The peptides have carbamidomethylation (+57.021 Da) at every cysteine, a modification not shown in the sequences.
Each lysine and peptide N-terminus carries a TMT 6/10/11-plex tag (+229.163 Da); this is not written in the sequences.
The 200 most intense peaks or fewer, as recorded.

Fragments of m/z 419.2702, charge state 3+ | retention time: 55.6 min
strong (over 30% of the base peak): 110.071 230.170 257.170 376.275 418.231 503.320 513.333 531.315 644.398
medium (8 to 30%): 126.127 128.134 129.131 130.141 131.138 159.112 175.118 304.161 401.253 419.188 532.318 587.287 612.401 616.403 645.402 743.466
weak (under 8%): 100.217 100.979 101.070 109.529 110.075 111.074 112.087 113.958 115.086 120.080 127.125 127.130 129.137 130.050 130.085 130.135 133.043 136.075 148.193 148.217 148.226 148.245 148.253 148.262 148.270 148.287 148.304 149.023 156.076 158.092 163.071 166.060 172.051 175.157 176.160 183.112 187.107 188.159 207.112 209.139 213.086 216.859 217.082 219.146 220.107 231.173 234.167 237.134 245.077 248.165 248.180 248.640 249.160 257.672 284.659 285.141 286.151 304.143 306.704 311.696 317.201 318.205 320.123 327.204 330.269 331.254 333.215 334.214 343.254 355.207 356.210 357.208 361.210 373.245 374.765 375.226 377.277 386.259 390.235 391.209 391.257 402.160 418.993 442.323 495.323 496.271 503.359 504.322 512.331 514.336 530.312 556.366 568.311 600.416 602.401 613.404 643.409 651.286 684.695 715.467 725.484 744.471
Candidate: MGLIVHK
P(correct): 95%
Calculated monoisotopic mass: 1254.7888 Da
Precursor error: -0.0 ppm
Intensity explained: 69%
Measured neutral mass: 1254.789 Da
Peak assignments: 110.071 imm H, 111.074 imm H iso1, 126.127 tag reporter, 127.125 tag reporter, 127.130 tag reporter, 128.134 tag reporter, 129.131 tag reporter, 129.137 tag reporter, 130.135 tag reporter, 130.141 tag reporter, 131.138 tag reporter, 209.139 internal VH-28, 230.170 cleaved tag, 231.173 cleaved tag iso1, 237.134 internal VH, 257.170 y2^2, 257.672 y2^2 iso1, 306.704 y3^2, 333.215 a1, 361.210 b1, 376.275 y1, 377.277 y1 iso1, 390.235 a2, 495.323 y2-18, 503.320 a3, 504.322 a3 iso1, 513.333 y2, 514.336 y2 iso1, 531.315 b3, 532.318 b3 iso1, 612.401 y3, 613.404 y3 iso1, 616.403 a4, 644.398 b4, 645.402 b4 iso1, 715.467 a5, 725.484 y4, 743.466 b5, 744.471 b5 iso1

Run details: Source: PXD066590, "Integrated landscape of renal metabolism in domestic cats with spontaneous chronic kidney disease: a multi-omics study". The biological material was derived from Felis catus. Experimental condition: material: kidney cortex. Enzyme used for proteolysis: trypsin. Instrument | Orbitrap Fusion Lumos.